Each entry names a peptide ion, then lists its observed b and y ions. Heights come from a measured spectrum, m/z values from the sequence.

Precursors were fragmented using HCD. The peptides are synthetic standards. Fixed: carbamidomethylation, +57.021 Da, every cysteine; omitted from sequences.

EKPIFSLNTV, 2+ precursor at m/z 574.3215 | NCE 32
118.0863 <43> <y1>
219.1339 <100> <y2>
258.1448 <27> <b2>
333.1768 <12> <y3>
468.2816 <27> <b4>
533.2930 <4> <y5>
615.3501 <14> <b5>
702.3821 <16> <b6>
815.4662 <31> <b7>
890.4982 <14> <y8>
929.5091 <41> <b8>
1030.5568 <12> <b9>

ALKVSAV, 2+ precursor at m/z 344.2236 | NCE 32
118.0863 <100> <y1>
185.1284 <14> <b2>
189.1234 <24> <y2>
276.1554 <13> <y3>
313.2234 <6> <b3>
375.2238 <8> <y4>
412.2918 <12> <b4>
499.3239 <27> <b5>
503.3188 <61> <y5>
570.3610 <20> <b6>
616.4028 <6> <y6>

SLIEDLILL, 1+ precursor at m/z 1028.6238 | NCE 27
443.2500 <11> <b4>
558.2770 <46> <b5>
671.3610 <100> <b6>
784.4451 <92> <b7>
897.5292 <41> <b8>

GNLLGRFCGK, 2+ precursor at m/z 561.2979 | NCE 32
147.1128 <14> <y1>
172.0717 <89> <b2>
204.1343 <18> <y2>
285.1557 <65> <b3>
362.6816 <3> <y6^2>
364.1649 <10> <y3>
398.2398 <3> <b4>
419.2236 <26> <y7^2>
475.7657 <45> <y8^2>
511.2333 <6> <y4>
532.7871 <14> <y9^2>
611.3624 <7> <b6>
667.3344 <5> <y5>
724.3559 <100> <y6>
758.4308 <4> <b7>
837.4399 <77> <y7>
918.4614 <9> <b8>
950.5240 <19> <y8>
975.4829 <10> <b9>

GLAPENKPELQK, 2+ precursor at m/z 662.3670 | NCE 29
147.1128 <5> <y1>
171.1128 <21> <b2>
242.1499 <10> <b3>
275.1714 <2> <y2>
388.2554 <3> <y3>
468.2453 <2> <b5>
468.7429 <2> <b9^2>
493.2693 <2> <y8^2>
541.7957 <100> <y9^2>
577.3142 <37> <y10^2>
614.3508 <13> <y5>
742.4457 <2> <y6>
856.4887 <7> <y7>
936.4785 <6> <b9>
985.5313 <4> <y8>
1049.5626 <2> <b10>
1082.5841 <30> <y9>
1153.6212 <4> <y10>
1177.6212 <3> <b11>

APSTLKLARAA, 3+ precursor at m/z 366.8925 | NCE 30
161.0921 <7> <y2>
169.0972 <8> <b2>
251.1608 <7> <y5^2>
315.2083 <16> <y6^2>
317.1932 <9> <y3>
371.7503 <10> <y7^2>
388.2303 <70> <y4>
422.2742 <16> <y8^2>
465.7902 <69> <y9^2>
469.7927 <2> <b9^2>
501.3144 <100> <y5>
505.3113 <4> <b10^2>
514.3166 <38> <y10^2>
629.4093 <50> <y6>
742.4934 <21> <y7>
843.5411 <11> <y8>
930.5731 <14> <y9>

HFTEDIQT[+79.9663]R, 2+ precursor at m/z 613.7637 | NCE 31
175.1190 <18> <y1>
285.1346 <100> <b2>
597.2756 <5> <y4>
630.2518 <13> <b5>
712.3026 <3> <y5>
841.3452 <4> <y6>
942.3928 <25> <y7>
1089.4612 <14> <y8>

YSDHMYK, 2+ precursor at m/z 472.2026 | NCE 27
147.1128 <26> <y1>
251.1026 <17> <b2>
289.6414 <4> <y4^2>
310.1761 <19> <y2>
347.1549 <9> <y5^2>
366.1296 <4> <b3>
390.6709 <29> <y6^2>
441.2166 <15> <y3>
503.1885 <10> <b4>
578.2755 <25> <y4>
634.2289 <31> <b5>
693.3025 <47> <y5>
780.3345 <100> <y6>
797.2923 <19> <b6>

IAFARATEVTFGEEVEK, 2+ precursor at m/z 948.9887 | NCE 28
147.1128 <56> <y1>
185.1284 <8> <b2>
276.1554 <79> <y2>
375.2238 <65> <y3>
504.2664 <38> <y4>
559.3351 <7> <b5>
632.8379 <7> <b12^2>
633.3090 <9> <y5>
690.3304 <43> <y6>
697.3591 <41> <b13^2>
731.4199 <8> <b7>
761.8804 <45> <b14^2>
811.4147 <8> <b15^2>
837.3989 <24> <y7>
856.9282 <21> <y15^2>
860.4625 <39> <b8>
892.4467 <7> <y16^2>
938.4465 <44> <y8>
959.5309 <100> <b9>
1037.5150 <24> <y9>
1060.5786 <46> <b10>
1207.6470 <52> <b11>
1264.6685 <20> <b12>
1338.6423 <8> <y12>
1393.7111 <51> <b13>
1494.7434 <9> <y13>
1522.7537 <66> <b14>
1621.8220 <55> <b15>
1750.8646 <43> <b16>

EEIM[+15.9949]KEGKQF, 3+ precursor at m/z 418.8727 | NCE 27
166.0863 <56> <y1>
240.1343 <4> <y4^2>
259.0925 <6> <b2>
294.1448 <10> <y2>
368.7030 <37> <y6^2>
442.2207 <100> <y7^2>
479.2613 <34> <y4>
498.7628 <68> <y8^2>
545.2659 <9> <b9^2>
563.2841 <9> <y9^2>
608.3038 <19> <y5>
736.3988 <19> <y6>
883.4342 <8> <y7>

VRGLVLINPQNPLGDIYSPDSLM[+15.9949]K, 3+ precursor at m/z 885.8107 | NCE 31
147.1128 <3> <y1>
256.1768 <2> <b2>
294.1482 <11> <y2>
407.2323 <4> <y3>
426.2823 <4> <b4>
433.2845 <2> <b8^2>
481.8109 <2> <b9^2>
494.2643 <12> <y4>
525.3508 <12> <b5>
545.8402 <3> <b10^2>
602.8617 <8> <b11^2>
609.2913 <3> <y5>
638.4348 <30> <b6>
651.3881 <4> <b12^2>
706.3440 <33> <y6>
726.3580 <7> <y13^2>
751.5189 <46> <b7>
793.3760 <24> <y7>
793.9543 <1> <b15^2>
865.5618 <100> <b8>
895.9351 <4> <y16^2>
956.4393 <26> <y8>
1069.5234 <8> <y9>
1090.6731 <19> <b10>
1184.5504 <5> <y10>
1204.7161 <36> <b11>
1241.5718 <21> <y11>
1354.6559 <4> <y12>
1414.8529 <2> <b13>
1451.7086 <16> <y13>
1565.7516 <3> <y14>

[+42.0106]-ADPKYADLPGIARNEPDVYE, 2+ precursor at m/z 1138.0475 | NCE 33
229.0819 <2> <b2>
311.1237 <8> <y2>
326.1347 <11> <b3>
454.2296 <4> <b4>
617.2930 <22> <b5>
622.2719 <12> <y5>
803.3570 <18> <b7>
827.4152 <2> <b15^2>
916.4411 <3> <b8>
933.4550 <9> <b17^2>
975.4838 <2> <y17^2>
982.9893 <2> <b18^2>
1021.4585 <5> <y8>
1024.0101 <24> <y18^2>
1092.4956 <11> <y9>
1205.5797 <3> <y10>
1262.6012 <9> <y11>
1359.6539 <100> <y12>
1472.7380 <34> <y13>
1587.7649 <13> <y14>
1658.8020 <16> <y15>
1821.8654 <9> <y16>

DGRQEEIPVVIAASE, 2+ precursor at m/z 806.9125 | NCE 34
148.0604 <21> <y1>
235.0925 <58> <y2>
306.1296 <13> <y3>
329.1568 <2> <b3>
377.1667 <10> <y4>
414.6960 <11> <b7^2>
457.2154 <2> <b4>
463.2223 <76> <b8^2>
490.2508 <10> <y5>
512.7565 <64> <b9^2>
562.2908 <100> <b10^2>
586.2579 <4> <b5>
589.3192 <2> <y6>
618.8328 <23> <b11^2>
654.3513 <8> <b12^2>
715.3005 <33> <b6>
785.4404 <5> <y8>
828.3846 <72> <b7>
1024.5059 <49> <b9>
1123.5742 <68> <b10>
1236.6583 <14> <b11>
1307.6954 <7> <b12>
1378.7325 <4> <b13>